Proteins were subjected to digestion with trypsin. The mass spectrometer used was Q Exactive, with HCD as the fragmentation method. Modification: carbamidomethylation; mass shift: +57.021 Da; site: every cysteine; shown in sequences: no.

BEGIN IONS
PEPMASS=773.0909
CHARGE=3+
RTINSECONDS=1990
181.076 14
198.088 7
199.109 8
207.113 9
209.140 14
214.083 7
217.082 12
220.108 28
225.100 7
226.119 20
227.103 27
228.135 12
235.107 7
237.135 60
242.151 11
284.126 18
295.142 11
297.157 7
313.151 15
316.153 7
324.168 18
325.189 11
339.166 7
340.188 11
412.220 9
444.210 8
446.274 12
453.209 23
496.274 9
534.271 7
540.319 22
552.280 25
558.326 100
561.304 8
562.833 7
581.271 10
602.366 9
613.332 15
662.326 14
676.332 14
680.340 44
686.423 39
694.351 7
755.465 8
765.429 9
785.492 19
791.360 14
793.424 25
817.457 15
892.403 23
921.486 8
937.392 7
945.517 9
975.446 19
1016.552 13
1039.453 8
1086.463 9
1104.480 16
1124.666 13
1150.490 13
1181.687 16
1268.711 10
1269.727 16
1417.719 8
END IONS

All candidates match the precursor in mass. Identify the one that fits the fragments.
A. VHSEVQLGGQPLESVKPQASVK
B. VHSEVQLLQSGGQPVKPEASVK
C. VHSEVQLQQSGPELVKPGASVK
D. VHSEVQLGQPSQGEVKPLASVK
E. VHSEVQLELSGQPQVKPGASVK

Answer: C, VHSEVQLQQSGPELVKPGASVK.

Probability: 99%
Peaks accounted for: 199.11: int PE-CO | 209.14: a2 | 217.08: int SE | 225.10: int HS | 226.12: int PGA | 227.10: int PE | 228.14: int VQ | 237.14: b2 | 242.15: int QL | 284.13: int GPE | 313.15: int PGAS | 316.15: int SEV | 324.17: b3 | 340.19: int PEL | 412.22: int PGASV | 444.21: int SEVQ | 453.21: b4 | 534.27: b5-H2O | 540.32: y6-H2O | 552.28: b5 | 558.33: y6 | 562.83: y11++ | 662.33: b6-H2O | 680.34: b6 | 686.42: y7 | 765.43: a7 | 785.49: y8 | 793.42: b7 | 921.49: b8 | 1124.67: y11 | 1181.69: y12 | 1268.71: y13